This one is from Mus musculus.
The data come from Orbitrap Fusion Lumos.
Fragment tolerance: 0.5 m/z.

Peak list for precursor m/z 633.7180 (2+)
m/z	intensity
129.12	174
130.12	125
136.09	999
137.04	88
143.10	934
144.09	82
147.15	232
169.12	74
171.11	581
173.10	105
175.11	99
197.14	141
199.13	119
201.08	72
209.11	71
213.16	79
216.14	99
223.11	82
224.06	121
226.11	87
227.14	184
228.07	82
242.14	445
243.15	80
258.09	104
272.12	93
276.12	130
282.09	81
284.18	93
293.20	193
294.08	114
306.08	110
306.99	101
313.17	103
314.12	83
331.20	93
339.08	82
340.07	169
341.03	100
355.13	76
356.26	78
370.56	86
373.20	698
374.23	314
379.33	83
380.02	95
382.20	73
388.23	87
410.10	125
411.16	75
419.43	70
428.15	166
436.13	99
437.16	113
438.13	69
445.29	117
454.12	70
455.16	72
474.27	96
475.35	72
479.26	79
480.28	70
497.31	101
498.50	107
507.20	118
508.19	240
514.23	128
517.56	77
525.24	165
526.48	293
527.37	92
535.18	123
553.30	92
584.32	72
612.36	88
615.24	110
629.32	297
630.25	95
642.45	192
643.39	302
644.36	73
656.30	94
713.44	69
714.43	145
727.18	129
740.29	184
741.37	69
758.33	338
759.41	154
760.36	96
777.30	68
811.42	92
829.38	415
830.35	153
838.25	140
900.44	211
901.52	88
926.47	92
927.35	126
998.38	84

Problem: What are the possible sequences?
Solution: GLAAEDS(+79.97)GGDS(+79.97)K (confident, 99%)

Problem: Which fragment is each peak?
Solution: a2+ 143.10 | b2+ 171.11 | b3+ 242.14 | y1+ 147.15 | b9-H3PO4+ 740.29 | y1-H2O+ 129.12 | b9+ 838.25 | y7-H3PO4+ 727.18 | y9-H3PO4+ 927.35 | b3-H2O+ 224.06 | y5-H3PO4+ 445.29 | b4+ 313.17 | y2-H3PO4+ 216.14 | y3-H3PO4+ 331.20 | y4-H3PO4+ 388.23 | y10-H3PO4+ 998.38 | b9-H3PO4+ isotope 741.37